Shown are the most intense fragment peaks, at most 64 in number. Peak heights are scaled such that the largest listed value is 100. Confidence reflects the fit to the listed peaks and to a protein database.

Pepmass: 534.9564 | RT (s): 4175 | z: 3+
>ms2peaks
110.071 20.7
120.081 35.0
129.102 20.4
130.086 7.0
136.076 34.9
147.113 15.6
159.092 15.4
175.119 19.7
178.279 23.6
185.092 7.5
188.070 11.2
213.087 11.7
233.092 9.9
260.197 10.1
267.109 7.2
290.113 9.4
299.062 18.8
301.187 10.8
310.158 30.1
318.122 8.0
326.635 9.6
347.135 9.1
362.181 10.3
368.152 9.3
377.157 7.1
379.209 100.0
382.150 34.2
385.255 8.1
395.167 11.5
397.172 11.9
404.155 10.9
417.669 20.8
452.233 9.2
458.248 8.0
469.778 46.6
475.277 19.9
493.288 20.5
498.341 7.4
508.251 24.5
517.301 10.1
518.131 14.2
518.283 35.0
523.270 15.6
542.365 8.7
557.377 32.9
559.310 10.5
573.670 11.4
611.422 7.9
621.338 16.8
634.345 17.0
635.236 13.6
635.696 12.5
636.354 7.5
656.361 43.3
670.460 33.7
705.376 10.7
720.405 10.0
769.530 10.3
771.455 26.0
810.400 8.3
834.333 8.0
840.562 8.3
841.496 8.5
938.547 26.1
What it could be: {"HC[Carbamidomethyl]HEAQAVLGVLLR": "90%"}
Chemical formula: C69H115N23O19S
Theoretical neutral mass: 1601.8460 Da
Matched intensity: 19%
Cleavages seen: 6 of 13
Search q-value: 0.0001
From protein: Transducin beta-like protein 3 (Tbl3, Q8C4J7)
Position in protein: 727-740
Organism: Mus musculus
Measured neutral mass: 1601.847 Da
Ion assignments: 382.150 b6^2+, 670.460 y6, 557.377 y5, 417.669 b7^2+, 110.071 imm H, 175.119 y1, 635.236 b5, 769.530 y7, 840.562 y8, 834.333 b7, 318.122 b5^2+

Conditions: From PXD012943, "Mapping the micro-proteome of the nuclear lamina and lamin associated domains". Species sampled: Mus musculus. The protease used was trypsin. Note that the data were acquired on LTQ Orbitrap with HCD fragmentation.